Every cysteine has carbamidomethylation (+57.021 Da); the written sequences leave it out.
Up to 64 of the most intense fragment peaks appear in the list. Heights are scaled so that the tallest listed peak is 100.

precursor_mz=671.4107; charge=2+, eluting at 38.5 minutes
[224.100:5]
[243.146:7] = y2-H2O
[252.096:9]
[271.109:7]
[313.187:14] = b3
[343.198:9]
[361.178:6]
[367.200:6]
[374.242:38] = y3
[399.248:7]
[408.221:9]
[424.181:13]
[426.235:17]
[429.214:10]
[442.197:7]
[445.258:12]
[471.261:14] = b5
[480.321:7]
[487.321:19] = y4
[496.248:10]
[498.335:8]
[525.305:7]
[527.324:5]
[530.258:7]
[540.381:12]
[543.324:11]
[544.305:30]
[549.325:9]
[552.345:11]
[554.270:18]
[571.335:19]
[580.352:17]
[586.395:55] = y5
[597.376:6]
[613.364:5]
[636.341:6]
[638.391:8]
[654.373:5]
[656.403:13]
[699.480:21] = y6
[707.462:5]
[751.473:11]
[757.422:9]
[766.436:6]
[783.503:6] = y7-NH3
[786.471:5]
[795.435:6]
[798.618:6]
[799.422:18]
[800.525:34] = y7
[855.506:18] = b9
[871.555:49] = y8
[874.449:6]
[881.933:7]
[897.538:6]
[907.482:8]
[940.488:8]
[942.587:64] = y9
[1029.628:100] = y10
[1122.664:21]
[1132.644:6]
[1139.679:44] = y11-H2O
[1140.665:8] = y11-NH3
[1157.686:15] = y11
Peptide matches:
- ALQSAATIVLINK (firm, 99%)
Modifications: none | Elemental formula: C60H108N16O18 | Calculated mass: 1340.8028 Da | Error: +3.1 ppm | Precursor neutral mass: 1340.807 Da | Order not fixed by the main ion series: A1-L2, I11-K13

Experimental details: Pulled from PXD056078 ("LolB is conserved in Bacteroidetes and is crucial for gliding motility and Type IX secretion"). The sample analysed here came from Flavobacterium johnsoniae. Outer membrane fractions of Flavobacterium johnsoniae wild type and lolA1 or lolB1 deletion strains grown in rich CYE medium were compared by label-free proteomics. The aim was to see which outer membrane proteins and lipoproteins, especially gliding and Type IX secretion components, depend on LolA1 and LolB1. The digest was prepared with trypsin. For these measurements the instrument was timsTOF Pro.